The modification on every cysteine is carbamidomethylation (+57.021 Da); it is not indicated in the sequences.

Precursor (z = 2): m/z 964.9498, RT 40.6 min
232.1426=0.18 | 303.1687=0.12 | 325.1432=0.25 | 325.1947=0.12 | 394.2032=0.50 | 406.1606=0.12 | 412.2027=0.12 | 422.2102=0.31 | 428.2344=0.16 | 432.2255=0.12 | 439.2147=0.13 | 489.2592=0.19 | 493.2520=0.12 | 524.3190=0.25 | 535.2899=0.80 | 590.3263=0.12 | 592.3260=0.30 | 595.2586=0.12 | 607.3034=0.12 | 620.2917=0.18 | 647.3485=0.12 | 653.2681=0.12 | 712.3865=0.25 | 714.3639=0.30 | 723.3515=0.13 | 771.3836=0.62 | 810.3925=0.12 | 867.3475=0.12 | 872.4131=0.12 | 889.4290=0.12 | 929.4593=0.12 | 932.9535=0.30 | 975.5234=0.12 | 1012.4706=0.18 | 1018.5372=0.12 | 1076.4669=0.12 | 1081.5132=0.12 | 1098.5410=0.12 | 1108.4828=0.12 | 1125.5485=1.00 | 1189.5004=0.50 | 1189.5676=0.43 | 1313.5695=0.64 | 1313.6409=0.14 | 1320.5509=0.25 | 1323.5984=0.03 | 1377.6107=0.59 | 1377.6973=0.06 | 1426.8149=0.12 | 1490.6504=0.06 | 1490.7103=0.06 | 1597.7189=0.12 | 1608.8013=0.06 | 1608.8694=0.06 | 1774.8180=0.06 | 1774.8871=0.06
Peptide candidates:
1. GPLGNIGM[Oxidation]PGM[Oxidation]TGPQGEAGR, 0.45
2. GPIGNIGM[Oxidation]PGM[Oxidation]TGPQGEAGR, 0.45
Measured neutral mass: 1927.885 Da
Fragment ions (best match):
232.1426=0.18 "y2" | 303.1687=0.12 "unassigned" | 325.1432=0.25 "unassigned" | 325.1947=0.12 "unassigned" | 394.2032=0.50 "unassigned" | 406.1606=0.12 "unassigned" | 412.2027=0.12 "unassigned" | 422.2102=0.31 "b5-NH3" | 428.2344=0.16 "unassigned" | 432.2255=0.12 "y4" | 439.2147=0.13 "unassigned" | 489.2592=0.19 "unassigned" | 493.2520=0.12 "unassigned" | 524.3190=0.25 "unassigned" | 535.2899=0.80 "b6-NH3" | 590.3263=0.12 "unassigned" | 592.3260=0.30 "unassigned" | 595.2586=0.12 "unassigned" | 607.3034=0.12 "unassigned" | 620.2917=0.18 "unassigned" | 647.3485=0.12 "unassigned" | 653.2681=0.12 "unassigned" | 712.3865=0.25 "unassigned" | 714.3639=0.30 "y7" | 723.3515=0.13 "unassigned" | 771.3836=0.62 "y8" | 810.3925=0.12 "unassigned" | 867.3475=0.12 "unassigned" | 872.4131=0.12 "y9" | 889.4290=0.12 "unassigned" | 929.4593=0.12 "unassigned" | 932.9535=0.30 "p-CH4SO^2" | 975.5234=0.12 "unassigned" | 1012.4706=0.18 "unassigned" | 1018.5372=0.12 "unassigned" | 1076.4669=0.12 "y11" | 1081.5132=0.12 "unassigned" | 1098.5410=0.12 "unassigned" | 1108.4828=0.12 "unassigned" | 1125.5485=1.00 "unassigned" | 1189.5004=0.50 "unassigned" | 1189.5676=0.43 "unassigned" | 1313.5695=0.64 "unassigned" | 1313.6409=0.14 "unassigned" | 1320.5509=0.25 "y13" | 1323.5984=0.03 "unassigned" | 1377.6107=0.59 "y14" | 1377.6973=0.06 "unassigned" | 1426.8149=0.12 "unassigned" | 1490.6504=0.06 "y15" | 1490.7103=0.06 "unassigned" | 1597.7189=0.12 "unassigned" | 1608.8013=0.06 "unassigned" | 1608.8694=0.06 "unassigned" | 1774.8180=0.06 "y18" | 1774.8871=0.06 "unassigned"

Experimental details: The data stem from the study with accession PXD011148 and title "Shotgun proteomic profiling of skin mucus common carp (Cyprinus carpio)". The sample was taken from Cyprinus carpio. Recorded for this sample: material: skin mucus; treatment: non-exposed control; group: non-exposed control. The digesting enzyme was trypsin. The experiment used TripleTOF 5600 as its mass spectrometer.